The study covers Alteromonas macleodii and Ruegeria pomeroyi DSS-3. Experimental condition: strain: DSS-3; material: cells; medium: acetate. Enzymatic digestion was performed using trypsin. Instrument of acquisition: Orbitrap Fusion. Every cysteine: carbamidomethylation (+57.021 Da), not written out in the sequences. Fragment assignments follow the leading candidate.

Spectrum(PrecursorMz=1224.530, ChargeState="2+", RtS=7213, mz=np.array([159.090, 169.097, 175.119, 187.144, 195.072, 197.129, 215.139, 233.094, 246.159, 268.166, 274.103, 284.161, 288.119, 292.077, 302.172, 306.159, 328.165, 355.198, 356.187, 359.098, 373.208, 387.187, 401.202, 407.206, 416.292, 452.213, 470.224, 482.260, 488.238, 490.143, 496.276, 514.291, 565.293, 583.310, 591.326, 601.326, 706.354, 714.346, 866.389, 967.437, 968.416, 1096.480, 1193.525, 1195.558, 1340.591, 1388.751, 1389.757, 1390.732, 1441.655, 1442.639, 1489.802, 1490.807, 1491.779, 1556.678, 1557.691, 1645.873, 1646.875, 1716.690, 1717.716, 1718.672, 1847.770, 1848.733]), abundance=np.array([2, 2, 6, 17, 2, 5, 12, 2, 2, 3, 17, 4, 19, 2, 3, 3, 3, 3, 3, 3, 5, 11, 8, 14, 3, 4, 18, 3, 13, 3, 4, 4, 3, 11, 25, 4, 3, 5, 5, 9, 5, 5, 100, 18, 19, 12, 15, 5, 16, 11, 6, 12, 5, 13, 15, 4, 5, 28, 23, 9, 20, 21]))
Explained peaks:
ion	m/z
y1	175.119
a2	187.144
b2-18	197.129
b2	215.139
int(TM)	233.094
int(SAD)	274.103
b3-18	284.161
int(MC)	292.077
b3	302.172
y2	306.159
b4-18	355.198
b4	373.208
int(LSAD)	387.187
y3	407.206
b5-18	470.224
b5	488.238
b6-18	583.310
y5	591.326
b6	601.326
y6	706.354
b7-18	714.346
y7	866.389
y8	967.437
y9	1096.480
y10	1193.525
y11	1340.591
y12	1441.655
y13	1556.678
y13 13C	1557.691
y14	1716.690
y15	1847.770
Best candidate: TLSADLMCDTFPETCDALTMR [99%]
Modified residues: only the fixed ones; Molecular formula: C100H162N26O37S4; Theoretical neutral mass: 2447.0477 Da; Matched intensity: 65%; Cleavages seen: 18 of 20; Protein: Cytochrome c domain-containing protein (SPOA0039, Q5LLJ8); Position in protein: 116-136
Further peaks fit a co-eluting peptide: TADLLGTEGVTPVSTTEMGAAILAK, 2+, precursor 1223.64. Ions: b3 288.119, b4 401.202, b5 514.291, y14 1388.751, y15 1489.802